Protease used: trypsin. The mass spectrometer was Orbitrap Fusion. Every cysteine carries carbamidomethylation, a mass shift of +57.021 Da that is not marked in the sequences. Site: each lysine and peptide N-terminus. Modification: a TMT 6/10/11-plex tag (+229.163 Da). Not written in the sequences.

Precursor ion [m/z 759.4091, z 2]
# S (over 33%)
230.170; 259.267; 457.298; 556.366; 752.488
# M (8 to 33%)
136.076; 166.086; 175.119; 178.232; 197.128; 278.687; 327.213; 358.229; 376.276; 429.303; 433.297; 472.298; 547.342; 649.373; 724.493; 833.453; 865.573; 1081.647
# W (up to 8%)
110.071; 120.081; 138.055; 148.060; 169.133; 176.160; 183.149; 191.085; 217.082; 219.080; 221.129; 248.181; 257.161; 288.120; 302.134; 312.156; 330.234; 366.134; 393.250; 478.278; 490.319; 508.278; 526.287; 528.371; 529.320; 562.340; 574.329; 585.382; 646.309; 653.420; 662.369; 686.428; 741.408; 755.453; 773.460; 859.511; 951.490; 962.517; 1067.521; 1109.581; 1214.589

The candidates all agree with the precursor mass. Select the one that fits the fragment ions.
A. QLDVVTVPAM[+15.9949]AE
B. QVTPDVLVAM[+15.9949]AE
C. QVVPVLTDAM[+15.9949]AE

Select C (QVVPVLTDAM[+15.9949]AE). Matched b and y ion counts: 4 for A, 5 for B and 9 for C.

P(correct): 99%
Annotation: 148.060: y1; 230.170: cleaved tag; 288.120: int(TDA); 302.134: y3-64; 330.234: a1; 358.229: b1; 366.134: y3; 429.303: a2; 457.298: b2; 526.287: int(PVLTD); 528.371: a3; 556.366: b3; 653.420: b4; 724.493: a5; 752.488: b5; 865.573: b6; 1081.647: b8